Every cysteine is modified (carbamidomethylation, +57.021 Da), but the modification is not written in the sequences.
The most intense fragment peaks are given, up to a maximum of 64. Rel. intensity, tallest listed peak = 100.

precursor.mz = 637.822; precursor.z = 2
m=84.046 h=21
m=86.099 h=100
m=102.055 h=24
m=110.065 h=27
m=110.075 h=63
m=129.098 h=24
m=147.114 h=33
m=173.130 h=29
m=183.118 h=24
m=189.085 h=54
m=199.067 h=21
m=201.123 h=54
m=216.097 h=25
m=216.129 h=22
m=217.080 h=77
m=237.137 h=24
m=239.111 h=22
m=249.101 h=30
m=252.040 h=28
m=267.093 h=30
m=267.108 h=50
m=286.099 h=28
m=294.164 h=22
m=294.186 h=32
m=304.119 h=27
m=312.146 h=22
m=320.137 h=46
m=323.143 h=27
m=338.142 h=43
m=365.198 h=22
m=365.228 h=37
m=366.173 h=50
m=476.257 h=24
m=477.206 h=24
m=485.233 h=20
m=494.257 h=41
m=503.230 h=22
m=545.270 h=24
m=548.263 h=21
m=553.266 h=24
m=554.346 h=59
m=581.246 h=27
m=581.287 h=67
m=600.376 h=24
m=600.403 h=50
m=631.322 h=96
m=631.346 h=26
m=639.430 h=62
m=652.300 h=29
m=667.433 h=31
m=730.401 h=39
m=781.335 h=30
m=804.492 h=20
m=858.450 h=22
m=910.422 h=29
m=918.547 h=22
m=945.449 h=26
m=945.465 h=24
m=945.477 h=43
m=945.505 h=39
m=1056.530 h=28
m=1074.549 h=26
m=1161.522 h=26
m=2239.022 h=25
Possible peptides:
1) LSESQVHEAFK (very high)
Modified residues: none; Molecular formula: C56H87N15O19; Calculated monoisotopic mass: 1273.6303 Da; Bonds covered: 10 of 10; Protein: Serine protease inhibitor A6 (serpina6, Q00387); Organism: Xenopus laevis; Measured neutral mass: 1273.629 Da; Residues the ladder does not order: none
Labelled peaks: 86.099 [imm(L/I)], 631.322 [y5], 581.287 [y10++], 110.075 [imm(H)], 201.123 [b2], 366.173 [internal VHE], 320.137 [internal HEA-H2O], 945.477 [y8], 338.142 [internal HEA], 494.257 [y4], 730.401 [y6], 365.228 [y3], 147.114 [y1], 294.186 [y2], 173.130 [a2], 910.422 [b8], 1056.530 [y9-H2O], 304.119 [internal SES], 1161.522 [y10], 1074.549 [y9], 545.270 [b5], 476.257 [y4-H2O], 183.118 [b2-H2O], 102.055 [imm(E)], 858.450 [y7], 312.146 [b3-H2O], 365.198 [internal QVH], 84.046 [imm(E-H2O)]

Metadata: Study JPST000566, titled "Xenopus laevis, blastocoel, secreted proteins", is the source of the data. The sample was sourced from Xenopus laevis. The digesting enzyme was trypsin.